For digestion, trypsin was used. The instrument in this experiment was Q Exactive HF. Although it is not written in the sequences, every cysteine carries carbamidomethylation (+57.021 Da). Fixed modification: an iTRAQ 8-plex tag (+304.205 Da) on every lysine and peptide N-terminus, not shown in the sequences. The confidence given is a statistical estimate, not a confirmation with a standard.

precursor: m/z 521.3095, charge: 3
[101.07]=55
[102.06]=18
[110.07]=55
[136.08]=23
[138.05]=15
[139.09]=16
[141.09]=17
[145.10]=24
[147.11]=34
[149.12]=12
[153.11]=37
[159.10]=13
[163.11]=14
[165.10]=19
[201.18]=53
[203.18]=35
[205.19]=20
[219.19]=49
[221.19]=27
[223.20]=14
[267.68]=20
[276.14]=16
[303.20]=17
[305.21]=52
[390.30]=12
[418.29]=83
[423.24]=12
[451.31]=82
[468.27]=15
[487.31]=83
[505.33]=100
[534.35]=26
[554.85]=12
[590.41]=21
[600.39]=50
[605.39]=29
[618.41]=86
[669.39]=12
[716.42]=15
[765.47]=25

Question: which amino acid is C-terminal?
Residue: lysine (K).

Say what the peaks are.
101.07 -> imm Q, 305.21 -> cleaved tag, 390.30 -> a1, 418.29 -> b1, 451.31 -> y1, 487.31 -> b2-H2O, 505.33 -> b2, 534.35 -> y2-CH4SO, 590.41 -> a3, 600.39 -> b3-H2O, 605.39 -> y3-CH4SO, 618.41 -> b3, 669.39 -> y3, 765.47 -> b4

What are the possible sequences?
ISLFQAM[+15.9949]K
Estimated probability: 99%

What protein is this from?
Plectin (PLEC, A0A452FMX3), residues 2389 to 2396; number of other genes with the same peptide: 10.

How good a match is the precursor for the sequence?
The theoretical m/z is 521.3126, which gives an error of -5.9 ppm.